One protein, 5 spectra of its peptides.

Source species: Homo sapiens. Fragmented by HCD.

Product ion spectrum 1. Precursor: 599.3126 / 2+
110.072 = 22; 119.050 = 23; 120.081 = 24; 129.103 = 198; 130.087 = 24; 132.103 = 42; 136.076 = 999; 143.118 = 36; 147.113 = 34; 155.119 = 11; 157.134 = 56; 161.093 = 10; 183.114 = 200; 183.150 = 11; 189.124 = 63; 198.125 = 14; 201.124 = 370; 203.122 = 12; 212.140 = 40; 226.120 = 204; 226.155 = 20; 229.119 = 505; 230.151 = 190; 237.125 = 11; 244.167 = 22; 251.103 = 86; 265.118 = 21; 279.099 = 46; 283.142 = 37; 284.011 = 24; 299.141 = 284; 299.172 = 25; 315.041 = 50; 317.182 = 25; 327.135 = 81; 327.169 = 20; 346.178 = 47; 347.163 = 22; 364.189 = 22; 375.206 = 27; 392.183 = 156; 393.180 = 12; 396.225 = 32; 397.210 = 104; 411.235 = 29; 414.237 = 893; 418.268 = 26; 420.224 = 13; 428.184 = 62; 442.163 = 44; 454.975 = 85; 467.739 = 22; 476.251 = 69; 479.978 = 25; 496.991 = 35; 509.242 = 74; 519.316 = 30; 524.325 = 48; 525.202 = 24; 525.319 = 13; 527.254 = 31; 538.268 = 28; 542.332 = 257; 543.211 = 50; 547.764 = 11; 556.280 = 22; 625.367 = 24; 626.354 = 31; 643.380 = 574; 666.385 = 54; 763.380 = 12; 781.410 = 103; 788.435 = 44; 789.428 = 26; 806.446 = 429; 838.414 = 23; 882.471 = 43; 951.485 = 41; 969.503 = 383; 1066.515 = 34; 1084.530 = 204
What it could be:
* LDYYTKPQGL, confident
Interpreted peaks:
mz,ion
132.10,y1
189.12,y2
317.18,y3
414.24,y4
542.33,y5
643.38,y6
806.45,y7
969.50,y8
1084.53,y9
229.12,b2
392.18,b3
1066.52,b9
299.17,y3-H2O
396.23,y4-H2O
397.21,y4-NH3
625.37,y6-H2O
626.35,y6-NH3
788.44,y7-H2O
476.25,y8-H2O++
201.12,a2
364.19,a3
198.13,int(PQ-CO)
212.14,int(TK-H2O)
226.12,int(PQ)
226.16,int(KP)
230.15,int(TK)
237.13,int(YT-CO)
251.10,int(DY-CO)
265.12,int(YT)
279.10,int(DY)
283.14,int(PQG)
299.14,int(YY-CO)
327.14,int(YY)
411.24,int(KPQG)
428.18,int(YYT)
442.16,int(DYY)
543.21,int(DYYT)
556.28,int(YYTK)
136.08,immonium Y

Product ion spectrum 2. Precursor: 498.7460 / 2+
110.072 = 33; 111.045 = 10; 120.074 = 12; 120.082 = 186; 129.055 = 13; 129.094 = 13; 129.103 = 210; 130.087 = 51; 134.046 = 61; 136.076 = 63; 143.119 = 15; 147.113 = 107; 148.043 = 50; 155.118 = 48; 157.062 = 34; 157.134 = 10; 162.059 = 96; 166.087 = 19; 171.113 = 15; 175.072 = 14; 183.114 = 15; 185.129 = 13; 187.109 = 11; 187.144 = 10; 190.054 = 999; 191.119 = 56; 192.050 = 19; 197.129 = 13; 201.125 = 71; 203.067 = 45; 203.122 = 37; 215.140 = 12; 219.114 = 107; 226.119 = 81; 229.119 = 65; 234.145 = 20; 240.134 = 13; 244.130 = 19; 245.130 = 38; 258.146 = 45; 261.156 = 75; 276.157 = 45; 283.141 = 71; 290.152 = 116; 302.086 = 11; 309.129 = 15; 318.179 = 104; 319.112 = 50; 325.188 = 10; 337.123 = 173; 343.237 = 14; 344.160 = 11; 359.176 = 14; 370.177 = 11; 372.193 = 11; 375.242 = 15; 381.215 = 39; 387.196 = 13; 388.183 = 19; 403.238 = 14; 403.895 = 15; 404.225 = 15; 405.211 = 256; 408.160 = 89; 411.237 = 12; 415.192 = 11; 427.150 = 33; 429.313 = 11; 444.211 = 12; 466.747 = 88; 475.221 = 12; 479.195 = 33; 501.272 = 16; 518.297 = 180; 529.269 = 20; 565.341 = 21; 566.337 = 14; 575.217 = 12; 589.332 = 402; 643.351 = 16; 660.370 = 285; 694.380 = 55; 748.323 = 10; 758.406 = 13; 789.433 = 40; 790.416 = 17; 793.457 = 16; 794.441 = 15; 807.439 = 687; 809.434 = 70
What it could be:
* (+42.01)-M(+15.99)FAALSGNK, confident
Interpreted peaks:
mz,ion
147.11,y1
261.16,y2
318.18,y3
405.21,y4
518.30,y5
589.33,y6
660.37,y7
807.44,y8
404.23,y8++
190.05,b1
337.12,b2
408.16,b3
479.20,b4
129.10,y1-H2O
130.09,y1-NH3
244.13,y2-NH3
387.20,y4-H2O
388.18,y4-NH3
501.27,y5-NH3
789.43,y8-H2O
790.42,y8-NH3
319.11,b2-H2O
344.16,b3-CH4SO
162.06,a1
309.13,a2
466.75,precursor-CH4SO++
157.13,int(AL-CO)
183.11,int(LS-H2O)
185.13,int(AL)
191.12,int(FA-CO)
201.13,int(LS)
219.11,int(FA)
240.13,int(LSG-H2O)
258.15,int(LSG)
290.15,int(FAA)
403.24,int(FAAL)
120.08,immonium F

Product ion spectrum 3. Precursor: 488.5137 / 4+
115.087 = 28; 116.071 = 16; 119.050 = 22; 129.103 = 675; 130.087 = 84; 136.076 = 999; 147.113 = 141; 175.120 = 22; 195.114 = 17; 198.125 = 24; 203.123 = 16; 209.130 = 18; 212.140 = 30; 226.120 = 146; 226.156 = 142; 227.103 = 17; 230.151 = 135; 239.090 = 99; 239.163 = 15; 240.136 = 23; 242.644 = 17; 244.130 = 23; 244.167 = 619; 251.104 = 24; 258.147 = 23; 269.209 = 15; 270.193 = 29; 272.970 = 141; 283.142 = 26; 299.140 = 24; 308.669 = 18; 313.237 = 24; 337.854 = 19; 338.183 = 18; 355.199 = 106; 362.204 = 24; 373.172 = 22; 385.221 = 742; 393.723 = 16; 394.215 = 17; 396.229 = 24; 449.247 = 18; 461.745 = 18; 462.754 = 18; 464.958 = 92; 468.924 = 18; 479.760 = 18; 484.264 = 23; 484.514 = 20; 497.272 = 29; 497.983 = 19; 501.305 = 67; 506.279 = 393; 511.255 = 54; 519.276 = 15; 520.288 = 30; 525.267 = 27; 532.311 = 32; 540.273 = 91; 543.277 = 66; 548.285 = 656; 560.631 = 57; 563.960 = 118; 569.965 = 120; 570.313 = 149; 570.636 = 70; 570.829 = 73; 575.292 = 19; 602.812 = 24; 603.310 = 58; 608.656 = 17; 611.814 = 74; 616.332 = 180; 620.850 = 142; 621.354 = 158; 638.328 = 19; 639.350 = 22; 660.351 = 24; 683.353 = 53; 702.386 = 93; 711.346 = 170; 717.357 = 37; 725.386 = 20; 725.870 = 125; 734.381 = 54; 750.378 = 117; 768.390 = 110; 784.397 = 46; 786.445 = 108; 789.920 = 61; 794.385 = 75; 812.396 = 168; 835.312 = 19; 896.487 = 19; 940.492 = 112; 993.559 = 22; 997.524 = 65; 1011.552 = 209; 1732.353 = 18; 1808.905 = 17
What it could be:
* RLDYYTKPQGLDKEPK, confident
Interpreted peaks:
mz,ion
147.11,y1
244.17,y2
501.31,y4
616.33,y5
308.67,y5++
786.45,y7
393.72,y7++
1011.55,y9
506.28,y9++
337.85,y9+++
620.85,y11++
702.39,y12++
270.19,b2
385.22,b3
548.29,b4
711.35,b5
812.40,b6
940.49,b7
519.28,b8++
611.81,b10++
725.87,b12++
789.92,b13++
569.97,b14+++
129.10,y1-H2O
130.09,y1-NH3
226.16,y2-H2O
355.20,y3-H2O
242.64,y4-NH3++
896.49,y8-H2O
497.27,y9-H2O++
794.39,b6-H2O
461.75,b7-H2O++
602.81,b10-H2O++
603.31,b10-NH3++
717.36,b12-NH3++
520.29,a4
683.35,a5
784.40,a6
198.13,int(PQ-CO)
212.14,int(TK-H2O)
226.12,int(PQ)
227.10,int(EP)
230.15,int(TK)
240.14,int(KE-H2O)
244.13,int(DK)
258.15,int(KE)
283.14,int(PQG)
373.17,int(DKE)
511.26,int(PQGLD)
639.35,int(PQGLDK)
136.08,immonium Y
621.35,y11++ iso1

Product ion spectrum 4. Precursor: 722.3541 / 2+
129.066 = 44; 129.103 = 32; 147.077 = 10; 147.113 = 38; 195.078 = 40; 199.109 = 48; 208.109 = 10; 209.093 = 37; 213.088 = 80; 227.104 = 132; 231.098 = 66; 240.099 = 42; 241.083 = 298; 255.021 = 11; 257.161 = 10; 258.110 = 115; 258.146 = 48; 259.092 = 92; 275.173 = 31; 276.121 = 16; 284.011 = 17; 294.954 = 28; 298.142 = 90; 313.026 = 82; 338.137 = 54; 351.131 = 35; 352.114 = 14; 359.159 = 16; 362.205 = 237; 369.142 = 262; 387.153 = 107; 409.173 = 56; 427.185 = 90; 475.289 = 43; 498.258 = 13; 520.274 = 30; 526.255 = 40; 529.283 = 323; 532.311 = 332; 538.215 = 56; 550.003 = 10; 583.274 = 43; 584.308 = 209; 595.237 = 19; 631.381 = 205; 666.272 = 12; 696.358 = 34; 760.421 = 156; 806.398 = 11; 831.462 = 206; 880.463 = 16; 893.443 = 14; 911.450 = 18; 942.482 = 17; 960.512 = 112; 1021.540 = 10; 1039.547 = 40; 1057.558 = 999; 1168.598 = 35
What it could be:
* EEQPEAEVGISQK, confident
Interpreted peaks:
mz,ion
147.11,y1
275.17,y2
362.21,y3
475.29,y4
532.31,y5
631.38,y6
760.42,y7
831.46,y8
960.51,y9
1057.56,y10
529.28,y10++
259.09,b2
387.15,b3
129.10,y1-H2O
257.16,y2-H2O
258.15,y2-NH3
1039.55,y10-H2O
520.27,y10-H2O++
1168.60,y11-NH3
584.31,y11-H2O++
241.08,b2-H2O
369.14,b3-H2O
595.24,b5-H2O
666.27,b6-H2O
231.10,a2
359.16,a3
199.11,int(PE-CO)
209.09,int(PE-H2O)
227.10,int(PE)
240.10,int(EQ-H2O)
258.11,int(EQ)
298.14,int(PEA)
427.19,int(PEAE)
526.26,int(PEAEV)
583.27,int(PEAEVG)

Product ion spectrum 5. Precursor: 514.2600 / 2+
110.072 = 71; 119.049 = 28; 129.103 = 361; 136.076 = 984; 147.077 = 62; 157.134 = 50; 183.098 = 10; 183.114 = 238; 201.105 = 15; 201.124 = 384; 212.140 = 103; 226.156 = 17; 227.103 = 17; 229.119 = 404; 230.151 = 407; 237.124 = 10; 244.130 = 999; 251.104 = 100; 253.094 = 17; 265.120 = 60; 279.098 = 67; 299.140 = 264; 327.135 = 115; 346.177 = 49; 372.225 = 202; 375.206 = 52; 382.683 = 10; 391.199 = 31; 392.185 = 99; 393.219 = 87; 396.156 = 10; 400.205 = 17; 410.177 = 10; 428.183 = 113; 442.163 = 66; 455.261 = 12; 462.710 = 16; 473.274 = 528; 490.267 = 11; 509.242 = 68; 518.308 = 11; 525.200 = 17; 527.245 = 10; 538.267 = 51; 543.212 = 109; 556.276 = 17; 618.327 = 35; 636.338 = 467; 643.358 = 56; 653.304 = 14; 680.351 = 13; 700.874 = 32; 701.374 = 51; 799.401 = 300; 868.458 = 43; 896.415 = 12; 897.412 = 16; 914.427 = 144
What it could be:
* LDYYTKPQ, confident
Interpreted peaks:
mz,ion
147.08,y1
244.13,y2
372.23,y3
473.27,y4
636.34,y5
799.40,y6
400.21,y6++
914.43,y7
229.12,b2
392.19,b3
227.10,y2-NH3
455.26,y4-H2O
618.33,y5-H2O
391.20,y6-H2O++
896.42,y7-H2O
201.12,a2
212.14,int(TK-H2O)
226.16,int(KP)
230.15,int(TK)
237.12,int(YT-CO)
251.10,int(DY-CO)
265.12,int(YT)
279.10,int(DY)
299.14,int(YY-CO)
327.14,int(YY)
428.18,int(YYT)
442.16,int(DYY)
490.27,int(YTKP)
543.21,int(DYYT)
556.28,int(YYTK)
136.08,immonium Y

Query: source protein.
Ankyrin repeat and MYND domain-containing protein 2 (ANKMY2, Q8IV38).

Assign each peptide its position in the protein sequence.
MFAALSGNK (85-93), RLDYYTKPQGLDKEPK (140-155), LDYYTKPQ (141-148), LDYYTKPQGL (141-150), EEQPEAEVGISQK (393-405).

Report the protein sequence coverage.
A total of 38 of 441 residues (9%).